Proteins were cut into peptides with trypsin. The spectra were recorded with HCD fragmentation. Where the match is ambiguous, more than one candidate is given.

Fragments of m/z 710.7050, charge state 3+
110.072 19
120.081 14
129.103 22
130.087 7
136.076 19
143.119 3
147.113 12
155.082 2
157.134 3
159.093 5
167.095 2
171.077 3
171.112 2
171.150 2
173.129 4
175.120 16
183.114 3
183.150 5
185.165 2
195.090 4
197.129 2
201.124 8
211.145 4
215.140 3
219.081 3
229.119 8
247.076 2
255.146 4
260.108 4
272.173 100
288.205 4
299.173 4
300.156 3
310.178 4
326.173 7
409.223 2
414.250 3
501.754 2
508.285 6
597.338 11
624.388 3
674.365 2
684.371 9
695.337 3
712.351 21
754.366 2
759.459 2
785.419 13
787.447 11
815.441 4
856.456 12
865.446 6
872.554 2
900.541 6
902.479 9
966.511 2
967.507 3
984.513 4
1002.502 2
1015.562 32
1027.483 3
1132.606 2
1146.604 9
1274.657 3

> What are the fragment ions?
175.120 y1 +R; 272.173 y2 +P; 597.338 y5 +PID; 299.173 y5²⁺; 684.371 y6 +S; 785.419 y7 +T; 856.456 y8 +A; 984.513 y9 +Q; 201.124 b2 +IS; 414.250 b4 +GR; 624.388 b6 +PL; 787.447 b7 +Y; 900.541 b8 +L; 1015.562 b9 +D; 508.285 b9²⁺; 1146.604 b10 +M; 1274.657 b11 +Q; 255.146 y2-NH3; 966.511 y9-H2O; 183.114 b2-H2O; 173.129 a2; 759.459 a7; 183.150 PL-CO internal; 211.145 PL internal; 219.081 DM-CO internal; 229.119 LD internal; 247.076 DM internal; 260.108 MQ internal; 326.173 PID internal; 136.076 immonium Y; 967.507 y9-H2O+i

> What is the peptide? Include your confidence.
ISGRPLYLDMQATSPIDPR
ID confidence: fairly high, 90%
Close rivals: ISGRPLYLDMQATTPVDPR, very low, 5%
The evidence is split between these peptides.

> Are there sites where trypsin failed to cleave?
Missed sites: 0.

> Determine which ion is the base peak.
At m/z 272.173 the ion is y2, which denotes the last 2 residues (PR), charge 1+.

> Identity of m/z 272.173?
Peak at m/z 272.173, assigned y2: the last 2 residues (PR), charge 1+.

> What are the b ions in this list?
b2, b4, b6, b7, b8, b9, b10 and b11.